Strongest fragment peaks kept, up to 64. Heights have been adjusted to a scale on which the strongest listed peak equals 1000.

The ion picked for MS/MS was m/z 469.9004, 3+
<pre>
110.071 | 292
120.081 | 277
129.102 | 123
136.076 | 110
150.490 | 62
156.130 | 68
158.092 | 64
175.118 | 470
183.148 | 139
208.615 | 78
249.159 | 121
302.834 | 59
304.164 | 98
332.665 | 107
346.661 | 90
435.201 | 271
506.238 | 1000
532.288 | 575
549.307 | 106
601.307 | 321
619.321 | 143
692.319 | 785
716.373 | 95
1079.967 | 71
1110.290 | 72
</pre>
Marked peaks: y1 +R = 175.118, y2 +E = 304.164, y3 +M = 435.201, y4 +A = 506.238, y5 +L = 619.321, y6 +P = 716.373, b4 = 532.288, b5 +C[Carbamidomethyl] = 692.319, b5++ = 346.661, y1-NH3 = 158.092, y5-H2O = 601.307, imm F = 120.081
First choice: FRLDC[Carbamidomethyl]PLAMER (secure)
Molecular formula: C60H98N18O17S2
Intensity explained: 75%
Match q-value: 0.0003
Neutral mass: 1406.679 Da

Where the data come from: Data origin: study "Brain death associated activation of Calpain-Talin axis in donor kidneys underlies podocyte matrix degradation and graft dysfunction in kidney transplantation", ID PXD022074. The sample under study is from Homo sapiens. Protein cleavage by trypsin. Measurements were performed with Q Exactive HF as the instrument.